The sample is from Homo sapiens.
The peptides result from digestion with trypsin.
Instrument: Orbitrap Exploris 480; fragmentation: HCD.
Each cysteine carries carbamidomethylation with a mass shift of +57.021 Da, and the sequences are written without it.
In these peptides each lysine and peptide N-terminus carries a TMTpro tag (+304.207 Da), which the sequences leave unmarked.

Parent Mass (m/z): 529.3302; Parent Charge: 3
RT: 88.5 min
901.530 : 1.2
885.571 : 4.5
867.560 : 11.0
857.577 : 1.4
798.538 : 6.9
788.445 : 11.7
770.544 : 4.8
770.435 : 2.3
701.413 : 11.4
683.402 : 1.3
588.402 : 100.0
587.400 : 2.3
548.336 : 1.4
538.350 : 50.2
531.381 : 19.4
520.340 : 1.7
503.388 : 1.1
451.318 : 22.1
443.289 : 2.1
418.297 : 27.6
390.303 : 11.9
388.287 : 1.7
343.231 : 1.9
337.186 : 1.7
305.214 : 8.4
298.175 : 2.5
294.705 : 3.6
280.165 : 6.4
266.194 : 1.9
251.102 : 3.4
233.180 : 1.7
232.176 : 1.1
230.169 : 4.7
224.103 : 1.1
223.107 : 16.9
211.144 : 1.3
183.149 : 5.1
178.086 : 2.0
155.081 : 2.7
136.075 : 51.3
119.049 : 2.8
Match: ILGPLSYSK (almost certain, 99%)
Mods: only the fixed ones
Formula: C62[13C]14H126N12[15N]4O19
Monoisotopic mass: 1584.9736 Da
Mass error: -3.1 ppm
Share of listed intensity explained: 93%
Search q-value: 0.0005
Matched peaks: y1 451.318; y2 538.350; y3 701.413; y4 788.445; y5 901.530; b1 418.297; b2 531.381; b3 588.402; b5 798.538; b6 885.571; y2-18 520.340; y3-18 683.402; y4-18 770.435; b6-18 867.560; a1 390.303; a2 503.388; a5 770.544; a6 857.577; int(GP) 155.081; int(PL-28) 183.149; int(PL) 211.144; int(SY-28) 223.107; int(SY) 251.102; int(PLS-18) 280.165; int(PLS) 298.175; immonium Y 136.075; cleaved tag 305.214